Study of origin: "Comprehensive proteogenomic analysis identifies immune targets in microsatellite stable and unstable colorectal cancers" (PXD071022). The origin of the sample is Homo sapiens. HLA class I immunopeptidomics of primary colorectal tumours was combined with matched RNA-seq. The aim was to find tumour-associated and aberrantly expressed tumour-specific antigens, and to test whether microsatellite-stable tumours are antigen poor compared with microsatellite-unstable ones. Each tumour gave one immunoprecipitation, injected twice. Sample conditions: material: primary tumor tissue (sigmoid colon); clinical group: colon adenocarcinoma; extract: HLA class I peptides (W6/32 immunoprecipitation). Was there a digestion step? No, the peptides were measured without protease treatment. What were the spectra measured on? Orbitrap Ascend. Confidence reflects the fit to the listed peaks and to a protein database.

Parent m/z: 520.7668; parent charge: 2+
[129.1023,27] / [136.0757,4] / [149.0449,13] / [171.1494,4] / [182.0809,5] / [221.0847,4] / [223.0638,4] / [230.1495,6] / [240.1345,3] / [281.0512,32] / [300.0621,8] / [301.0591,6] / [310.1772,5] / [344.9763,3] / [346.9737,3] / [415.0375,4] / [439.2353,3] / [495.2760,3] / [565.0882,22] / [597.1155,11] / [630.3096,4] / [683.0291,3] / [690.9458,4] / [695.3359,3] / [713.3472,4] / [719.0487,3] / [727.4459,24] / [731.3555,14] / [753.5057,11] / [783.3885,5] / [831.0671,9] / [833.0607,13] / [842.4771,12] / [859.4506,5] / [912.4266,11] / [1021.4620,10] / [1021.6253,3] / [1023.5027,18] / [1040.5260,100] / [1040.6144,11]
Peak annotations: 182.0809 (y1 +Y); 310.1772 (y2 +K); 783.3885 (y7); 912.4266 (y8 +E); 630.3096 (b6); 731.3555 (b7 +T); 859.4506 (b8 +K); 240.1345 (b2-H2O); 713.3472 (b7-H2O); 230.1495 (a2); 1040.5260 (p); 136.0757 (Y immonium)
Interpretation: KEGDLSTKY, 90%
Theoretical neutral mass: 1039.5186 Da; Backbone bonds with an ion: 5 of 8; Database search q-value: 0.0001; From protein: Protein-glutamine gamma-glutamyltransferase 2 (TGM2, P21980); Organism: Homo sapiens; Residues whose order the peaks leave open: G3-S6